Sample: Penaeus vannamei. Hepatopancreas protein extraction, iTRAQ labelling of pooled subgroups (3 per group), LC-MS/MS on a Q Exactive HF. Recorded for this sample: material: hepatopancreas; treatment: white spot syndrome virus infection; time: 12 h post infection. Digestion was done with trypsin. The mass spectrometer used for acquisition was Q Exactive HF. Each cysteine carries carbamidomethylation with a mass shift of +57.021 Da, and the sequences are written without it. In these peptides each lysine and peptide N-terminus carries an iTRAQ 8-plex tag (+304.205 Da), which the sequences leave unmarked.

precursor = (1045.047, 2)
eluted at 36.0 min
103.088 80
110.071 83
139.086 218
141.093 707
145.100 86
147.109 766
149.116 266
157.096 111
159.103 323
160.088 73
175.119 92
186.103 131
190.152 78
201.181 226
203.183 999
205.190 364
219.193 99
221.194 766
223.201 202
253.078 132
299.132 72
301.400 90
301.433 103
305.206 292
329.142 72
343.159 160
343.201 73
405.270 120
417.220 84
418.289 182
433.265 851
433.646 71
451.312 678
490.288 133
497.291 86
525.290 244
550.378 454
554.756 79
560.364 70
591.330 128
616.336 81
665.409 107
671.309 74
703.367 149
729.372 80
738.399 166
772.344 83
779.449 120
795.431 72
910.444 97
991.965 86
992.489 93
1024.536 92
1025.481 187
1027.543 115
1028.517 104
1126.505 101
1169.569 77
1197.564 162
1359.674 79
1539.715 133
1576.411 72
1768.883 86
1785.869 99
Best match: QGTFGDDTALNDVK
Certainty: almost certain, 99%
Next best: none
Molecular formula: C76[13C]14H145N23[15N]2O31; Explained intensity: 31%; Protein match: Putative vitelline membrane outer layer protein 1-like isoform X2 (C7M84_019194, A0A423SFH7); Residues: 154-167; Protein's organism: Penaeus vannamei; Precursor neutral mass: 2088.079 Da; Specificity: one end was not made by the enzyme
Labelled peaks: internal-NDV at 329.142 | internal-LND at 343.159 | a1 at 405.270 | b1 at 433.265 | y1 at 451.312 | b2 at 490.288 | y2 at 550.378 | b3 at 591.330 | y3 at 665.409 | b4 at 738.399 | y4 at 779.449 | b5 at 795.431 | b6 at 910.444 | b7 at 1025.481 | b8 at 1126.505 | a9 at 1169.569 | b9 at 1197.564 | b12 at 1539.715